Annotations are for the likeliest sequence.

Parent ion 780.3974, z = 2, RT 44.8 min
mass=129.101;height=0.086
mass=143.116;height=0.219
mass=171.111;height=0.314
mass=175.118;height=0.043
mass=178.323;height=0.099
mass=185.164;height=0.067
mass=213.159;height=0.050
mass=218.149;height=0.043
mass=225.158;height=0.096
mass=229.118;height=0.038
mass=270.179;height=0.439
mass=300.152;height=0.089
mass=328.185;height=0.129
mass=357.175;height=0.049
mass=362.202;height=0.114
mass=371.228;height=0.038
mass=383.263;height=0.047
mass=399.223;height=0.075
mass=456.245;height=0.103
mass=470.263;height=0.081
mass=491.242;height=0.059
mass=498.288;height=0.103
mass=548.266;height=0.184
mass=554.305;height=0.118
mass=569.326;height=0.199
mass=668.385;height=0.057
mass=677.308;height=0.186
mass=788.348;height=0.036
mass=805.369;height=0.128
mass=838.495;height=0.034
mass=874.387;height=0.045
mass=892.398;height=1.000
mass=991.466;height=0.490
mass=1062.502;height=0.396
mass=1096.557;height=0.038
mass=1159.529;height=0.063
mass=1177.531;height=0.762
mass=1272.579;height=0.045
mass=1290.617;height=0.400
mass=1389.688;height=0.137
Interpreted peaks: y9 892.398; y12 1177.531; y10 991.466; b3 270.179; y13 1290.617; y11 1062.502; b2 171.111; a2 143.116; b6 569.326; y7 677.308; y6 548.266; y14 1389.688; VLD internal 328.185; y8 805.369; y4 362.202; b5 498.288; LDA internal 300.152; y1-H2O 129.101; VLDA internal 399.223; VL-CO internal 185.164; y12-H2O 1159.529; y5 491.242; b7 668.385; VL internal 213.159; b4 383.263; y9-H2O 874.387; y2 218.149; LD internal 229.118; y8-NH3 788.348
ID: AVVLDAVSQEGEGSAK
P(correct): 99%
Calculated monoisotopic mass: 1558.7839 Da | Precursor error: -2.3 ppm | Bonds covered: 12 of 15 | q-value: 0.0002 | From protein: BY PROTMAP: gi|472583685|gb|EMS21309.1| glutamyl-trna synthetase [Rhodosporidium toruloides NP11] gi|647403271|emb|CDR49413.1| RHTO0S26e01222g1_1 [Rhodosporidium toruloides] (FGENESH: predicted gene_4.176, A0A0K3C9V1) | Species: Rhodotorula toruloides | Residues whose order the peaks leave open: A1-V2, G13-S14, A15-K16

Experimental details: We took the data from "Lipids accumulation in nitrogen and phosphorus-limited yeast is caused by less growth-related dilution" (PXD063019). Species in the dataset: Yarrowia lipolytica and Rhodotorula toruloides. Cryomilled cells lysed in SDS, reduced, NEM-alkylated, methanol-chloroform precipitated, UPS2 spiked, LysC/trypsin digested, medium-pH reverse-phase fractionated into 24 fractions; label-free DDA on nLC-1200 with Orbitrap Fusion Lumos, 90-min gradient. Sample details: strain: IFO0880; material: cells; method: label-free data-dependent acquisition, Orbitrap Fusion Lumos. Protein digestion was performed with trypsin. Fragmentation mode: HCD.